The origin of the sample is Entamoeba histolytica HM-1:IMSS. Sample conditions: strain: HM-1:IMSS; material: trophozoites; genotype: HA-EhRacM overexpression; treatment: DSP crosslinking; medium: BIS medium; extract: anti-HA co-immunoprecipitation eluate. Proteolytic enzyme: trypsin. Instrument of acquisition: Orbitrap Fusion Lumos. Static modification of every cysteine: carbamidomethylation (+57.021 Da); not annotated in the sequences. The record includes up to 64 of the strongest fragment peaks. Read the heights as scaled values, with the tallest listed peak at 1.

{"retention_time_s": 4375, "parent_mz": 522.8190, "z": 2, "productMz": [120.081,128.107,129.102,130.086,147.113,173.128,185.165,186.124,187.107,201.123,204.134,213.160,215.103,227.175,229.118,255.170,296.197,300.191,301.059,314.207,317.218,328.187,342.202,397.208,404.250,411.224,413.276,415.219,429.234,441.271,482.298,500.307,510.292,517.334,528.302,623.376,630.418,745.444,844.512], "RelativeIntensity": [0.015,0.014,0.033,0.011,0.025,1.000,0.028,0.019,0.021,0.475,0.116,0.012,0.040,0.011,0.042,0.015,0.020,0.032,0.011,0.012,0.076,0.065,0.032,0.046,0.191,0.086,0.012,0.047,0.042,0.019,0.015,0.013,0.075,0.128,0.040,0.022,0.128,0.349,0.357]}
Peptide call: SLVDIISIGK
Match confidence: 99%
PTMs: none | Formula: C47H85N11O15 | Calculated mass: 1043.6227 Da | Precursor error: +0.8 ppm | Bonds covered: 8 of 9 | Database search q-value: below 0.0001 | Measured neutral mass: 1043.623 Da
Peak identities:
173.13	a(2)
201.12	b(2)
844.51	y(8)
745.44	y(7)
404.25	y(4)
517.33	y(5)
630.42	y(6)
204.13	y(2)
317.22	y(3)
510.29	b(5)-H2O
328.19	int LVD
415.22	b(4)
397.21	b(4)-H2O
229.12	int DI
429.23	int DIIS
215.10	int VD
528.30	b(5)
129.10	y(1)-H2O
342.20	int DII
300.19	b(3)
185.17	int LV-CO
147.11	y(1)
623.38	b(6)-H2O
187.11	y(2)-NH3
296.20	int IIS-H2O
186.12	y(2)-H2O
441.27	int LVDI
500.31	y(5)-NH3
314.21	int IIS
213.16	int LV
130.09	y(1)-NH3
227.18	int II